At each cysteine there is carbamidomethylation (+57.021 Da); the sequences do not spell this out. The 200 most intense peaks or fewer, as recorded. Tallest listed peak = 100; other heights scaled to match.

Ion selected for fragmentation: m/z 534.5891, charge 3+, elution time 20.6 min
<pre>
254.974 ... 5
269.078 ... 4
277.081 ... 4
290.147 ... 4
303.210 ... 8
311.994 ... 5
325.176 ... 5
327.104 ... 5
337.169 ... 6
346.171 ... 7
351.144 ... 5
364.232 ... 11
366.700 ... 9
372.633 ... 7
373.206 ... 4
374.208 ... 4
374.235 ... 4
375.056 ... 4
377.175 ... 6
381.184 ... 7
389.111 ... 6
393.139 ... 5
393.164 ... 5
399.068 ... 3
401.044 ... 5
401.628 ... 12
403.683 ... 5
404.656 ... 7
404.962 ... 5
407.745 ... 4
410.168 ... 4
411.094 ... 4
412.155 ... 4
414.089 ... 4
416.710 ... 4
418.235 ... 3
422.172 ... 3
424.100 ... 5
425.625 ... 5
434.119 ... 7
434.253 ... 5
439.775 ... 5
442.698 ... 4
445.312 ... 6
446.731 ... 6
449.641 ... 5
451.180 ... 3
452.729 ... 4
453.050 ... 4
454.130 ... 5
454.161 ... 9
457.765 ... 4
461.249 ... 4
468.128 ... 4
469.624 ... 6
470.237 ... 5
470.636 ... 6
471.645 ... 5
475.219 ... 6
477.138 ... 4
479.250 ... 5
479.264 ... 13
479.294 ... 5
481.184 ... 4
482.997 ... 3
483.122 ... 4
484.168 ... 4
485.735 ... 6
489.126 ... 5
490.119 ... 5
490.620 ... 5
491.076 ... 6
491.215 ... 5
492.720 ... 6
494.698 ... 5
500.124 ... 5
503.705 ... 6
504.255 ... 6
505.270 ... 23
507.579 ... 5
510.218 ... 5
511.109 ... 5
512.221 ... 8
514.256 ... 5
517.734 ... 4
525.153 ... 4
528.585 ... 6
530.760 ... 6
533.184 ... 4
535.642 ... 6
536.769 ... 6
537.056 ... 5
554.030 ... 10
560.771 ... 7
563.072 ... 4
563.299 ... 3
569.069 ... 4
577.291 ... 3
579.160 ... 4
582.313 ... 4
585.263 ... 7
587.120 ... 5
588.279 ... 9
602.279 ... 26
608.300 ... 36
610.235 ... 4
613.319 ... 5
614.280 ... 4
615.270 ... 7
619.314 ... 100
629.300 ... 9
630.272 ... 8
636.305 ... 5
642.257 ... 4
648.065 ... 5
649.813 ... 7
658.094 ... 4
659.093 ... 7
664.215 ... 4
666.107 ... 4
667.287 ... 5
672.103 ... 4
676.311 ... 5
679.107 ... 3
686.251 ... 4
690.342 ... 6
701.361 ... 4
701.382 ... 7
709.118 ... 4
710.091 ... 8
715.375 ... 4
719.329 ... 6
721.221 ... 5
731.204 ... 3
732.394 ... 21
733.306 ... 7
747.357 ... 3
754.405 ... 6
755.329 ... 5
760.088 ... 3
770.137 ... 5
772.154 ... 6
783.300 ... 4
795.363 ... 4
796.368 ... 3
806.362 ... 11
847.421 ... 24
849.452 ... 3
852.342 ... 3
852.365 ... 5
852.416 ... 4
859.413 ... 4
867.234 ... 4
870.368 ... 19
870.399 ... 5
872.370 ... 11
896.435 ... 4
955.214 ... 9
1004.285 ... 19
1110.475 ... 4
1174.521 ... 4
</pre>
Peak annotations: [(303.210, "y2"), (364.232, "b3"), (366.700, "y6^2"), (418.235, "y3"), (461.249, "b4-H2O"), (479.264, "b4"), (505.270, "y4"), (528.585, "precursor-H2O^3"), (602.279, "y5-NH3"), (608.300, "b5"), (619.314, "y5"), (676.311, "y11^2"), (715.375, "y6-NH3"), (719.329, "b12-H2O^2"), (732.394, "y6"), (755.329, "b6"), (806.362, "b7-CH4SO"), (847.421, "y7"), (852.365, "b7-H2O"), (870.368, "b7"), (1174.521, "y10-CH4SO")]
Shortlist:
1. HLIDEM(+15.99)DLNSDRK (99%)
Modified residues: oxidation on M6 | Calculated mass: 1600.7515 Da | Mass error: -3.8 ppm | Share of listed intensity explained: 32% | Bond coverage: 10 of 12 | From protein: Reticulocalbin-2 (RCN2, Q0VCQ9) | Protein positions: 270-282 | Species: Bos taurus | Residues the ladder does not order: H1-L2, R12-K13

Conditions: Organism(s): Bos taurus. Experimental condition: strain: Holstein (donor dams); material: pooled embryos; setting: developed in vivo; time: blastocyst. The peptides result from digestion with trypsin. Mass spectrometer used: timsTOF Pro.